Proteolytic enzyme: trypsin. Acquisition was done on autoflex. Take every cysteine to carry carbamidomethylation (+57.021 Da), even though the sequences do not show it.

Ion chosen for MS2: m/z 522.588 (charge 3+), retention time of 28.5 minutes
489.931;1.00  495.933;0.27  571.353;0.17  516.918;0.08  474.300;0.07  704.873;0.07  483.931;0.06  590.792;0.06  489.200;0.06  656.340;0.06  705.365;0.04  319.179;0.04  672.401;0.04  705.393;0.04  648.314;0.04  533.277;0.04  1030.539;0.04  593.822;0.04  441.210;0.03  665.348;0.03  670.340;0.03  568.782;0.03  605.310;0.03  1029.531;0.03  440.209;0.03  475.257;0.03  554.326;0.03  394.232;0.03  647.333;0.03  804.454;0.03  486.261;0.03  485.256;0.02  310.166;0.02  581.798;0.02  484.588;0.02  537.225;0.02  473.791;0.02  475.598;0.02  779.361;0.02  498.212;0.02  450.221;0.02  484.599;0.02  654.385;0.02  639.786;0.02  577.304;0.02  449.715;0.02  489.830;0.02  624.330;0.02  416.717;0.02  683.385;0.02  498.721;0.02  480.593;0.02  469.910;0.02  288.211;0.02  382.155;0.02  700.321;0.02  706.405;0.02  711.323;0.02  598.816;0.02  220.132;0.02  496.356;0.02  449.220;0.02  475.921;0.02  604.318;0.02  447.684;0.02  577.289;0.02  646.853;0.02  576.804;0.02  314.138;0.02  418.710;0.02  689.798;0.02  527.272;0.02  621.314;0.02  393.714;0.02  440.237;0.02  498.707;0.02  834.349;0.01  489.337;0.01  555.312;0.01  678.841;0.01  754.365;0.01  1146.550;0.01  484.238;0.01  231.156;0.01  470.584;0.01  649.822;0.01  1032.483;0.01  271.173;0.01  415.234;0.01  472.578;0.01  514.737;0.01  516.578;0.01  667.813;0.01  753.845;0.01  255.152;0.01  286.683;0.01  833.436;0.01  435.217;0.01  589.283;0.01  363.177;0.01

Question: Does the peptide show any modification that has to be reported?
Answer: Yes, specifically phosphorylation on S3.

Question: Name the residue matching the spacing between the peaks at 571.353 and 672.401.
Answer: A gap of 101.048 fits threonine (T), residue mass 101.048.

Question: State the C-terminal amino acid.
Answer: R (arginine).

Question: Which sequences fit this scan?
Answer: RGS(+79.97)RPEMTPVSLR
Confidence in the match: 99%
Next best: none close

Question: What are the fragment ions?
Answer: 220.13: b4-H3PO4 2+, 271.17: y2-NH3, 393.71: y7-NH3 2+, 447.68: b7 2+, 449.22: b8-H3PO4 2+, 474.30: y4, 489.20: b8-H2O 2+, 489.93: precursor-H3PO4 3+, 498.21: b8 2+, 516.92: precursor-NH3 3+, 537.23: b4, 554.33: y5-NH3, 571.35: y5, 590.79: b11-H3PO4 2+, 639.79: b11 2+, 647.33: b12-H3PO4 2+, 654.39: y6-H2O, 656.34: y12-H3PO4 2+, 665.35: b6-H3PO4, 667.81: y11-H2O 2+, 672.40: y6, 1029.53: y9

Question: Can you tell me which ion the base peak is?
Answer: Identity of m/z 489.931: precursor-H3PO4 3+ - the whole peptide after loss of phosphoric acid.

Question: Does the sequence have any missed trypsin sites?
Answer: 1 altogether: after R1.

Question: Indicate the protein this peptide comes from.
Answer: GAS2-like protein 1 (GAS2L1, Q99501), residues 314 to 326.

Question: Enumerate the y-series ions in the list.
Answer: y4, y5, y6 and y9.